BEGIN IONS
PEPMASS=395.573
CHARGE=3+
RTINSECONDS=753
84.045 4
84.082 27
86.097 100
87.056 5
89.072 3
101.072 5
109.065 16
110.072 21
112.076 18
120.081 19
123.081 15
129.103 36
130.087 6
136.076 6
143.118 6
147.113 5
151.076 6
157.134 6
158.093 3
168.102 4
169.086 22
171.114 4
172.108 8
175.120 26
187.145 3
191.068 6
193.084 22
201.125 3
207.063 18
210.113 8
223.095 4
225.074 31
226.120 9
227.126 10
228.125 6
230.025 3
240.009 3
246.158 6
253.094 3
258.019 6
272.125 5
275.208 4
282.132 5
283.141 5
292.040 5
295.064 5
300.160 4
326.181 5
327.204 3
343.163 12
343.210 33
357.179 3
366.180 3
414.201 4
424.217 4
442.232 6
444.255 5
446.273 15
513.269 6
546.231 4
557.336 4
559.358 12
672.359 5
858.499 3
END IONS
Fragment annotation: 147.113 y1, 275.208 y2, 446.273 y4, 559.358 y5, 858.499 y8, 327.204 b3, 442.232 b4, 513.269 b5, 129.103 y1-H2O, 130.087 y1-NH3, 424.217 b4-H2O, 171.114 a2, 84.082 K-NH3 immonium, 86.097 L/I immonium, 87.056 N immonium
Peptide: (fo)-VAKDAILGNKK
Conf.: leaning, 70%
Alternative assignments: another sequence or form [doubtful, 30%]

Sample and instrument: organism=Nitrospira moscoviensis. Conditions of this sample: strain: M-1; genome: NZ_CP011801.1; material: cells; medium: NOB mineral salts medium with nitrite; setting: membrane bioreactor, steady state; extract: membrane protein fraction (DDM solubilised). Proteolysis was carried out with trypsin. Data acquired on Q Exactive.